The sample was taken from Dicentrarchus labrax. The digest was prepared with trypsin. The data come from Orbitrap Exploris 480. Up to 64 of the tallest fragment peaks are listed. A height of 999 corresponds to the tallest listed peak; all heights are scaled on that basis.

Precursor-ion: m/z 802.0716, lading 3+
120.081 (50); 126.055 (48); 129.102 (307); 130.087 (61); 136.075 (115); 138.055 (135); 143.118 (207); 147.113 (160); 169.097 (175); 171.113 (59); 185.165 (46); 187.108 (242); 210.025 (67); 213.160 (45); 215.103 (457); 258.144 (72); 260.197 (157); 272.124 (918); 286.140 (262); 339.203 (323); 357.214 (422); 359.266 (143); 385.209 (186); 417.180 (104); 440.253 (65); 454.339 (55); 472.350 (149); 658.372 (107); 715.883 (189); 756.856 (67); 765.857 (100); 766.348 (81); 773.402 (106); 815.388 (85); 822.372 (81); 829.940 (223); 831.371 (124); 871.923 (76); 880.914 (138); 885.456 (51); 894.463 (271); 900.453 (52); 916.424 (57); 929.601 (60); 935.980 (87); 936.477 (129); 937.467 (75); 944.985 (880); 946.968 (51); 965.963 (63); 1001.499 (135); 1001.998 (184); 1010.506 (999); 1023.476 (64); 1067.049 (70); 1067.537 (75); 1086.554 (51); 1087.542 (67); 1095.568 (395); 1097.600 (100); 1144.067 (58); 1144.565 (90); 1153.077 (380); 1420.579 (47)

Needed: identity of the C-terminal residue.
K, that is, lysine.

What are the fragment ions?
147.113 [y1 +K]; 260.197 [y2 +L]; 359.266 [y3 +V]; 472.350 [y4 +L]; 658.372 [y11 2+]; 715.883 [y12 2+ +D]; 773.402 [y13 2+ +D]; 829.940 [y14 2+ +I]; 894.463 [y15 2+ +E]; 944.985 [y16 2+ +T]; 1010.506 [y17 2+ +M]; 1067.049 [y18 2+ +L]; 1095.568 [y19 2+ +G]; 1153.077 [y20 2+ +D]; 215.103 [b2 +VD]; 272.124 [b3 +G]; 385.209 [b4 +L]; 1023.476 [b18 2+]; 129.102 [y1-H2O]; 130.087 [y1-NH3]; 454.339 [y4-H2O]; 885.456 [y15-H2O 2+]; 935.980 [y16-H2O 2+]; 936.477 [y16-NH3 2+]; 1001.499 [y17-H2O 2+]; 1001.998 [y17-NH3 2+]; 1086.554 [y19-H2O 2+]; 1144.067 [y20-H2O 2+]; 1144.565 [y20-NH3 2+]; 187.108 [a2]; 357.214 [a4]; 143.118 [GL-CO internal]; 171.113 [GL internal]; 185.165 [LV-CO internal]; 213.160 [LV internal]; 286.140 [DGL internal]; 417.180 [DGLM internal]

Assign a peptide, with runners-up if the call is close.
  VDGLMTEIDDRDDNNTKLVLK (prob. 0.99)

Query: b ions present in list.
b2, b3, b4 and b18.

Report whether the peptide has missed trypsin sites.
It contains 2, located after R11 and K17.